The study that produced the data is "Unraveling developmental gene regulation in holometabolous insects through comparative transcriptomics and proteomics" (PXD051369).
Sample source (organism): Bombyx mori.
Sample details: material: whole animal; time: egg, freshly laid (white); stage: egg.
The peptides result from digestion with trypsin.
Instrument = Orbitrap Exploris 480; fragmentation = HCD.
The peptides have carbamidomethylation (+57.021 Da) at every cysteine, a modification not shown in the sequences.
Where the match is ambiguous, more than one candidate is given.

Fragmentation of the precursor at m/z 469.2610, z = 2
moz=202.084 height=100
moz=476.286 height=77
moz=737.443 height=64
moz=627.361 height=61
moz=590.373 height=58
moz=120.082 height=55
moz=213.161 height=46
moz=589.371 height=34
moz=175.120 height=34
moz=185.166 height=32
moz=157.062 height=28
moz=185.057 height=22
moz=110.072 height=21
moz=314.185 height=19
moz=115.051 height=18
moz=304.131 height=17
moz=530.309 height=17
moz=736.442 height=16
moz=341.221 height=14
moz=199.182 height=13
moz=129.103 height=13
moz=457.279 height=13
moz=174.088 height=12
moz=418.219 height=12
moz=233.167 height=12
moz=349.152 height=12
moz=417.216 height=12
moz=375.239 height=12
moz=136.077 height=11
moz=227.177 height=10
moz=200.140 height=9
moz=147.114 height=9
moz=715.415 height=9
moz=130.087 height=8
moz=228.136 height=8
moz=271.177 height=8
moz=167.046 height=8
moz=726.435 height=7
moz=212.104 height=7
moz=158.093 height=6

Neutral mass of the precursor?
Multiplying (m/z − 1.00728) by 2 gives a neutral mass of 936.507 Da.

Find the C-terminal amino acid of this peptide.
Arginine [R].

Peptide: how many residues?
The peptide has 8 residues.

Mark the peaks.
y1 at 175.120, y3 at 375.239, y4 at 476.286, y5 at 589.371, y6 at 736.442, b2 at 202.084, b3 at 349.152, y1-NH3 at 158.093, y2-NH3 at 271.177, b2-NH3 at 185.057, a2 at 174.088, immonium F at 120.082

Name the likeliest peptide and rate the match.
SNFITSIR
Assignment confidence: 99%
Close rivals: -

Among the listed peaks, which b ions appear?
b2 and b3.

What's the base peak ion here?
m/z 202.084 is assigned as b2, that is, the first 2 residues (SN), charge 1+.

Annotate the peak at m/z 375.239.
Assignment for m/z 375.239: y3, i.e. the last 3 residues (SIR), charge 1+.

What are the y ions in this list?
y1, y3, y4, y5 and y6.